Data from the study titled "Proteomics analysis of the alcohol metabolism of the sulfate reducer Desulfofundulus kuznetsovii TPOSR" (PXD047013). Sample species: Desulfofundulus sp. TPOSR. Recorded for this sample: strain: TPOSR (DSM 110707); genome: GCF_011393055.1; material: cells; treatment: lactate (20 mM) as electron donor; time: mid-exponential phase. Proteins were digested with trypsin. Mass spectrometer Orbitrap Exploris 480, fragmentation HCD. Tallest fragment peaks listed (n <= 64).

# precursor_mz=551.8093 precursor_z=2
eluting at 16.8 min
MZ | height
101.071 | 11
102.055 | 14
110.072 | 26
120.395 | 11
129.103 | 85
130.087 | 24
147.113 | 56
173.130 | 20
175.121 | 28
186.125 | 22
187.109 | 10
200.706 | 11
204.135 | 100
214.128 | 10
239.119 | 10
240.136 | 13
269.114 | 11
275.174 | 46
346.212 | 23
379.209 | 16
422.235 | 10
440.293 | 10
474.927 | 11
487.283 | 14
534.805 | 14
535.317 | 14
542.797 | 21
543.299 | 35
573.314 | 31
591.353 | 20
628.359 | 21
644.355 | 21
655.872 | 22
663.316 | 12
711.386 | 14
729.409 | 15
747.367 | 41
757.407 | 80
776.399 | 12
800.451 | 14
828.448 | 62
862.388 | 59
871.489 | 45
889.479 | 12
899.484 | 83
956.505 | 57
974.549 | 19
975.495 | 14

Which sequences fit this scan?
  GRILGMEAAGK (almost certain, 99%)

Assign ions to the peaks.
102.055 = immonium E | 129.103 = y1-H2O+ | 130.087 = y1-NH3+ | 147.113 = y1+ | 186.125 = y2-H2O+ | 187.109 = y2-NH3+ | 204.135 = y2+ | 214.128 = b2+ | 275.174 = y3+ | 346.212 = y4+ | 379.209 = b7++ | 440.293 = b4+ | 542.797 = precursor-H2O++ | 543.299 = precursor-NH3++ | 628.359 = b6+ | 663.316 = y7+ | 729.409 = a7+ | 757.407 = b7+ | 776.399 = y8+ | 800.451 = a8+ | 828.448 = b8+ | 871.489 = a9+ | 889.479 = y9+ | 899.484 = b9+ | 956.505 = b10+